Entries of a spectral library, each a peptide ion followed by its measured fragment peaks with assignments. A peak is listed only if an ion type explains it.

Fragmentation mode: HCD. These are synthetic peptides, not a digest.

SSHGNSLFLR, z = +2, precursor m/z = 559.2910
[110.071,65] imm(H)
[120.081,9] imm(F)
[147.076,5] a(2)
[158.093,4] y(1)-NH3
[167.093,3] internal HG-CO
[175.072,2] b(2)
[175.119,23] y(1)
[195.088,14] internal HG
[197.104,3] internal SH-CO
[201.123,1] internal SL
[225.099,8] internal SH
[233.165,2] internal LF-CO
[259.105,3] internal GNS
[261.160,3] internal LF
[264.109,10] internal SHG-H2O
[271.176,6] y(2)-NH3
[282.119,3] internal SHG
[288.203,4] y(2)
[294.120,10] b(3)-H2O
[309.128,2] internal HGN
[312.130,7] b(3)
[315.167,2] internal NSL
[369.151,4] b(4)
[372.186,2] internal GNSL
[418.244,6] y(3)-NH3
[435.272,6] y(3)
[463.254,5] y(8)-H2O++
[463.749,7] y(8)-NH3++
[472.259,48] y(8)++
[515.775,4] y(9)++
[548.356,5] y(4)
[570.229,2] b(6)
[635.388,13] y(5)
[665.299,2] b(7)-H2O
[732.404,4] y(6)-NH3
[749.431,22] y(6)
[788.442,3] y(7)-H2O
[789.428,7] y(7)-NH3
[806.452,100] y(7)
[943.510,7] y(8)
Reliability: very strong